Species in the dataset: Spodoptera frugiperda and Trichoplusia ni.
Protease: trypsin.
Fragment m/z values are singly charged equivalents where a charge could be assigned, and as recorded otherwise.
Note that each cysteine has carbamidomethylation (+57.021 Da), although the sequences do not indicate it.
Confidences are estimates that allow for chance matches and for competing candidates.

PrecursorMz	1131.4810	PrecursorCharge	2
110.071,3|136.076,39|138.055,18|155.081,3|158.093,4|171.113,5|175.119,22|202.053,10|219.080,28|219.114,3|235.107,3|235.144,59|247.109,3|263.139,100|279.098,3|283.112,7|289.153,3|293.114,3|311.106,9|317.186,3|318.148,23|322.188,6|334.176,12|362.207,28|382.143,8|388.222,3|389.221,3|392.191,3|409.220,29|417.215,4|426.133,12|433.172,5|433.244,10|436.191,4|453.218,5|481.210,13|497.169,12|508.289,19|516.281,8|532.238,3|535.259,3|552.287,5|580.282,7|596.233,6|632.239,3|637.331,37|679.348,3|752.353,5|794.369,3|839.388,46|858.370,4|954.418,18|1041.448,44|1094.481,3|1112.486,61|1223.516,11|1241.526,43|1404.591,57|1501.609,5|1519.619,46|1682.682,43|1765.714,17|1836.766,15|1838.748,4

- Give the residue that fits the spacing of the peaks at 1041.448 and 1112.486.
  Gap 71.038: alanine (A), residue mass 71.037.

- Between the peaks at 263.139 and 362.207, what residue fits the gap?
  The spacing of 99.068 matches valine (V), whose residue mass is 99.068.

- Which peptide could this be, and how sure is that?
  VYVAM[Oxidation]YDYEASDSDEVSFR
Confidence: 0.99

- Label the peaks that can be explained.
  175.119 y1 | 322.188 y2 | 409.220 y3 | 508.289 y4 | 637.331 y5 | 752.353 y6 | 839.388 y7 | 954.418 y8 | 1041.448 y9 | 1112.486 y10 | 1241.526 y11 | 1404.591 y12 | 1519.619 y13 | 1682.682 y14 | 263.139 b2 | 362.207 b3 | 433.244 b4 | 580.282 b5 | 858.370 b7 | 158.093 y1-NH3 | 392.191 y3-NH3 | 1094.481 y10-H2O | 1223.516 y11-H2O | 1501.609 y13-H2O | 1765.714 y15-CH4SO | 1836.766 y16-CH4SO | 516.281 b5-CH4SO | 679.348 b6-CH4SO | 794.369 b7-CH4SO | 235.144 a2 | 552.287 a5 | 171.113 int VA | 219.080 int AM[Oxidation] | 235.107 int SF | 279.098 int YD | 283.112 int M[Oxidation]Y-CO | 293.114 int YE | 311.106 int M[Oxidation]Y | 318.148 int VAM[Oxidation] | 334.176 int YVA | 382.143 int AM[Oxidation]Y | 426.133 int M[Oxidation]YD | 481.210 int YVAM[Oxidation] | 497.169 int AM[Oxidation]YD | 136.076 imm. Y